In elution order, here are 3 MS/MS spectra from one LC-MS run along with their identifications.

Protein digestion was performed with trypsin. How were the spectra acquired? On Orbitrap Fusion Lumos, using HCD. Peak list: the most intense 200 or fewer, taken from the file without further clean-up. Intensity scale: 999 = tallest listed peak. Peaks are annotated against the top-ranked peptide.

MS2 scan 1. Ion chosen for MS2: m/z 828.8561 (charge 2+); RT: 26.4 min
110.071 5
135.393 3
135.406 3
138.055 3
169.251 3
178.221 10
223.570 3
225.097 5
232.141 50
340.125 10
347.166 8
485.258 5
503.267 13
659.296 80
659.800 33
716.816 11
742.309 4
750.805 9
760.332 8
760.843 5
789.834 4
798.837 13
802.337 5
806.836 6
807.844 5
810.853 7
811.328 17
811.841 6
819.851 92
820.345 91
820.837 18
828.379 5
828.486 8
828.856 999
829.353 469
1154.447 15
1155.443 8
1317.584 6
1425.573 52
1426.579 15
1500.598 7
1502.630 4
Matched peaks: y2+ (232.141), y3+ (347.166), y4+ (503.267), y12+ (1317.584), y12++ (659.296), y13++ (716.816), y14++ (760.332), b2+ (225.097), b3+ (340.125), b11+ (1154.447), b13+ (1425.573), y4-H2O+ (485.258), y14-NH3+ (1502.630), p-H2O++ (819.851), p++ (828.856), H immonium (110.071), y12++ iso1 (659.800), p++ iso1 (829.353), b11+ iso1 (1155.443), b13+ iso1 (1426.579)
Likeliest peptide: HSDGSYSTFGDRDGR
Confidence: 90%
Also possible: none in contention
Neutral mass: 1655.698 Da | Order not shown by the fragments: G4-D11, G14-R15

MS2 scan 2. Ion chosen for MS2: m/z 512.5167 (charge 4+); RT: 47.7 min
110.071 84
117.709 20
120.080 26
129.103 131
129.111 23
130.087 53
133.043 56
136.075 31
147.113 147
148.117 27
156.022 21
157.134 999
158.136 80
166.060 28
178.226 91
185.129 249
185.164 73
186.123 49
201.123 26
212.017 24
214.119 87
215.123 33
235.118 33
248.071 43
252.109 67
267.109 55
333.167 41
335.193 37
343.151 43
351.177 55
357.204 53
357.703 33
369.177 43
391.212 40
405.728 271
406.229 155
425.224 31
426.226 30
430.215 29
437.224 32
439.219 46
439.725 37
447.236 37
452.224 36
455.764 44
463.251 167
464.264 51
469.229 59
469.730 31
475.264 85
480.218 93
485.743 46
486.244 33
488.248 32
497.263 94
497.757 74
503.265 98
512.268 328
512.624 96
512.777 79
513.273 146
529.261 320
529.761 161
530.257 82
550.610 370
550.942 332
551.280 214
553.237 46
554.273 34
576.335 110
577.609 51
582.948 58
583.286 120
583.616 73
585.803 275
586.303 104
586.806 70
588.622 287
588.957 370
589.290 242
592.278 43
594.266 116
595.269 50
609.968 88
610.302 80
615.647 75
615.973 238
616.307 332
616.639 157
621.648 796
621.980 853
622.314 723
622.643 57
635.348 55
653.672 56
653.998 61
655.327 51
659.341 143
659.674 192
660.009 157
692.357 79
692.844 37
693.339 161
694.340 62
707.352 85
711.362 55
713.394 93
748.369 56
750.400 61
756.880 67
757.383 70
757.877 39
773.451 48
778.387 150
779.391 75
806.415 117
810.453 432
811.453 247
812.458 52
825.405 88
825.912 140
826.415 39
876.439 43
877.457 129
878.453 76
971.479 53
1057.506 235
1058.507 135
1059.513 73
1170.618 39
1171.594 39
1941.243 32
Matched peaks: y1+ (147.113), y3+ (335.193), y5+ (463.251), y6+ (576.335), y7+ (713.394), y7++ (357.204), y8+ (810.453), y8++ (405.728), y9++ (485.743), y10+ (1057.506), y10++ (529.261), y11++ (585.803), y13++ (692.357), y14++ (756.880), y15++ (825.405), y15+++ (550.610), y16+++ (588.622), y17+++ (621.648), y18+++ (659.341), b2+ (185.129), b7+ (778.387), b8+ (877.457), y1-H2O+ (129.103), y1-NH3+ (130.087), y14-NH3++ (748.369), a2+ (157.134), internal-VN-CO (186.123), internal-IS (201.123), internal-VN (214.119), internal-PH (235.118), internal-SC(cam) (248.071), internal-NH (252.109), internal-HE (267.109), internal-VNH (351.177), internal-LVNH (464.264), internal-VNHE (480.218), H immonium (110.071), C(cam) immonium (133.043), y1+ iso1 (148.117), a2+ iso1 (158.136), internal-VN iso1 (215.123), y7++ iso1 (357.703), y8++ iso1 (406.229), y9++ iso1 (486.244), y10++ iso1 (529.761), y15+++ iso1 (550.942), y15+++ iso2 (551.280), y11++ iso1 (586.303), y11++ iso2 (586.806), y16+++ iso1 (588.957), y16+++ iso2 (589.290), y17+++ iso1 (621.980), y17+++ iso2 (622.314), y18+++ iso1 (659.674), y18+++ iso2 (660.009), y14++ iso1 (757.383), b7+ iso1 (779.391), y8+ iso1 (811.453), y8+ iso2 (812.458), y15++ iso1 (825.912), y15++ iso2 (826.415), b8+ iso1 (878.453), y10+ iso1 (1058.507), y10+ iso2 (1059.513)
Likeliest peptide: ALVNHENVISC(cam)PHLGASTK
Confidence: 99%
Also possible: none in contention
Neutral mass: 2046.038 Da | Order not shown by the fragments: G15-A16, S17-T18

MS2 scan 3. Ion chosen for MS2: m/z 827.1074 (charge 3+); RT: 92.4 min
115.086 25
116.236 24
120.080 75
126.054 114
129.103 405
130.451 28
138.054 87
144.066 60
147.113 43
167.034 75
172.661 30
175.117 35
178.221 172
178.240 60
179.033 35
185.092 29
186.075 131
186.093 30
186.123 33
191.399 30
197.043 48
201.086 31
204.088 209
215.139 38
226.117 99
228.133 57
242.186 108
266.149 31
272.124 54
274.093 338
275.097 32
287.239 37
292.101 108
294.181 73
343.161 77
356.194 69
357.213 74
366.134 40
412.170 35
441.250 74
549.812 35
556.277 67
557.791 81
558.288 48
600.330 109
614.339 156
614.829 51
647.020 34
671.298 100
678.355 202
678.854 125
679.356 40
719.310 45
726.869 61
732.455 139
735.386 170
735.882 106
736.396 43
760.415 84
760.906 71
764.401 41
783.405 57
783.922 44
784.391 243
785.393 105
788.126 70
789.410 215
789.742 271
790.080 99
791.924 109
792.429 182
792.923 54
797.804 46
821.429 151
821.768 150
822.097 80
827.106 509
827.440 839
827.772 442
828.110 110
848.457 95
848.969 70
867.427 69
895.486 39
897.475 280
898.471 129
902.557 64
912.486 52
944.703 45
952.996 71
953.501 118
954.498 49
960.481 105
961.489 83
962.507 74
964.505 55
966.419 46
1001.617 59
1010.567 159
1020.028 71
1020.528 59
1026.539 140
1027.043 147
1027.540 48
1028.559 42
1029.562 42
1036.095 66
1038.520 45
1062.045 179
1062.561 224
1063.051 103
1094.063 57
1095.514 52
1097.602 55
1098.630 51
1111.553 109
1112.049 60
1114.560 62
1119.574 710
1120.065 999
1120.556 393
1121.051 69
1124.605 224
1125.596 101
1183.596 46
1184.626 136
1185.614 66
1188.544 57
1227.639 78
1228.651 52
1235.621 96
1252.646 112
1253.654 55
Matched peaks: y1+ (147.113), y2+ (294.181), y3+ (441.250), y4+ (556.277), y5+ (671.298), y6+ (784.391), y7+ (897.475), y8+ (1010.567), y9+ (1124.605), y10+ (1252.646), y13++ (760.415), y15++ (895.486), y16++ (952.996), y17++ (1026.539), y18++ (1062.045), y19++ (1119.574), y20++ (1183.596), y20+++ (789.410), b2+ (242.186), b3+ (357.213), b8+ (960.481), b10+ (1114.560), b10++ (557.791), b11+ (1227.639), b11++ (614.339), b12++ (678.355), b13++ (735.386), b14++ (791.924), b15++ (848.457), b17++ (962.507), b18++ (1020.028), y1-H2O+ (129.103), y10-NH3+ (1235.621), b13-NH3++ (726.869), b14-NH3++ (783.405), b17-H2O++ (953.501), p-NH3+++ (821.429), p+++ (827.106), internal-NL (228.133), internal-LQN (356.194), F immonium (120.080), b10++ iso1 (558.288), b12++ iso1 (678.854), b12++ iso2 (679.356), b13++ iso1 (735.882), y6+ iso1 (785.393), y20+++ iso1 (789.742), y20+++ iso2 (790.080), b14++ iso1 (792.429), p-NH3+++ iso1 (821.768), p-NH3+++ iso2 (822.097), p+++ iso1 (827.440), p+++ iso2 (827.772), p+++ iso3 (828.110), y7+ iso1 (898.471), b8+ iso1 (961.489), b18++ iso1 (1020.528), y17++ iso1 (1027.043), y17++ iso2 (1027.540), b11+ iso1 (1228.651), y10+ iso1 (1253.654)
Likeliest peptide: IKDAFDRNPGLQNLLLDDFFK
Confidence: 99%
Also possible: none in contention
Neutral mass: 2478.300 Da | Order not shown by the fragments: R7-N8, P9-G10